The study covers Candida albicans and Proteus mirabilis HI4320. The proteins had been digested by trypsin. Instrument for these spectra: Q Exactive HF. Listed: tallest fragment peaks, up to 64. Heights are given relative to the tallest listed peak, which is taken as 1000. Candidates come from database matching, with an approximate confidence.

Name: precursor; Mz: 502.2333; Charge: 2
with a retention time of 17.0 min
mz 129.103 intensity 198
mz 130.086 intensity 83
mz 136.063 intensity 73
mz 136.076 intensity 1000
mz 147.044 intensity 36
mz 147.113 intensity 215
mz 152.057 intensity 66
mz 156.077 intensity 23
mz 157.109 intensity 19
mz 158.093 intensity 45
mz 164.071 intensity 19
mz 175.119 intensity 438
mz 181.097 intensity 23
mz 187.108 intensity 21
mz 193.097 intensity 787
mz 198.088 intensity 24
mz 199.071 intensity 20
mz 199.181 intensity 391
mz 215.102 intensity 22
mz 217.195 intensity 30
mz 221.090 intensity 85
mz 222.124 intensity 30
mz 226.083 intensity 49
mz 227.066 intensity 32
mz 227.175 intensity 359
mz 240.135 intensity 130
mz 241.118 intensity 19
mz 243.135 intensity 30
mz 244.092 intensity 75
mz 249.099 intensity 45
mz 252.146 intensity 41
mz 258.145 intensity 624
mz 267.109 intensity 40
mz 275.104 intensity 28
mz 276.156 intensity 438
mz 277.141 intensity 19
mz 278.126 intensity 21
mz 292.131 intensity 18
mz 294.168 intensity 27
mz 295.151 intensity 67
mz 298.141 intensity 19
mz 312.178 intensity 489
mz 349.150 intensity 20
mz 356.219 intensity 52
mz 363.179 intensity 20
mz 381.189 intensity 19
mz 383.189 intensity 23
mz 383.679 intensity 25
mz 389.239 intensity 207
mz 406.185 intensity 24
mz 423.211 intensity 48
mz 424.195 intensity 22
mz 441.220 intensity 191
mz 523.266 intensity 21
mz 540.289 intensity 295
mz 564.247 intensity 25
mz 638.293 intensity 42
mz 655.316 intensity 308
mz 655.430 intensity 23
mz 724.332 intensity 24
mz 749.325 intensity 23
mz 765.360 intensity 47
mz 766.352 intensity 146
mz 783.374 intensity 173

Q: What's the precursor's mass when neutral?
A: 1002.452 Da, obtained as 2 × (m/z − 1.00728).

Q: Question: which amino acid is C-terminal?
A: Arginine [R].

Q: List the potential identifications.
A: GYQDVEHR
Conf.: 0.99
Close rivals: none found

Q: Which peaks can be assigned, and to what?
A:
136.076 imm. Y
157.109 y1-H2O
158.093 y1-NH3
175.119 y1
187.108 int DV-CO
193.097 a2
215.102 int DV
221.090 b2
244.092 int QD
249.099 int EH-H2O
267.109 int EH
292.131 int YQ
294.168 y2-H2O
295.151 y2-NH3
312.178 y2
349.150 b3
383.189 y6-H2O^2+
383.679 y6-NH3^2+
423.211 y3-H2O
424.195 y3-NH3
441.220 y3
523.266 y4-NH3
540.289 y4
638.293 y5-NH3
655.316 y5
765.360 y6-H2O
766.352 y6-NH3
783.374 y6

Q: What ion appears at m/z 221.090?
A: The ion observed at m/z 221.090 is b2. It represents the first 2 residues (GY), charge 1+.